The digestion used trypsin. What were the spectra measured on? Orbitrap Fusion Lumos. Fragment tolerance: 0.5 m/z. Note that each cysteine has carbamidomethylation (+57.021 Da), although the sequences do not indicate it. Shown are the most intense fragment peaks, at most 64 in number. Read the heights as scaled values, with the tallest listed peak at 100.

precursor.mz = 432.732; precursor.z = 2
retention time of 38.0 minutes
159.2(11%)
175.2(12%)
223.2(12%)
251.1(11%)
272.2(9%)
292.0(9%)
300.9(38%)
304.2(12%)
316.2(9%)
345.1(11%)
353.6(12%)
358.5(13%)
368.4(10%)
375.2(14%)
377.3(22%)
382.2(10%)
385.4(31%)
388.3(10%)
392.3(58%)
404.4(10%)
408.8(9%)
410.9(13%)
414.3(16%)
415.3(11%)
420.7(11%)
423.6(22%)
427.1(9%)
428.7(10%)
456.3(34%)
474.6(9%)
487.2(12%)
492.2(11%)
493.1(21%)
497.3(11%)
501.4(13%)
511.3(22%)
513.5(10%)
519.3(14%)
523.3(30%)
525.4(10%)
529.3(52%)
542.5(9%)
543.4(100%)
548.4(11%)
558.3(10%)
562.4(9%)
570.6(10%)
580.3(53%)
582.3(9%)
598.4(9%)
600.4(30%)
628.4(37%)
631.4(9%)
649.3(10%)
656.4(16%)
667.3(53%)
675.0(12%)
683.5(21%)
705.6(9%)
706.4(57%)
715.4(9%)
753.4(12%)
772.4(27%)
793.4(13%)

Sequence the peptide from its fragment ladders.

The neutral mass is 863.449 Da for the 2+ precursor at m/z 432.732.

y-ion series, C-terminus onward, starting at 19.018 (water plus a proton):
y1 175.2: +156.2 = R
y3 385.4: +210.2 = possibly L/I + P (order not shown)
y4 456.3: +70.9 = A
y5 543.4: +87.1 = S
y6 706.4: +163.0 = Y
y7 793.4: +87.0 = S
Step from the final y ion to the whole peptide (MH+): 71.1 = A

Reading, N- to C-terminus: ASYSA[210.2 Da]R (unresolved stretches are given as masses).

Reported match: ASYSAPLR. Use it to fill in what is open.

PL weighs 210.137, for the gap of 210.2.
Peptide mass: 863.450 Da (calculated).

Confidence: 99%
Ion assignments: y1 (175.2), y3 (385.4), y4 (456.3), y5 (543.4), y5^2 (272.2), y6 (706.4), y7 (793.4), b2 (159.2), b3-H2O (304.2)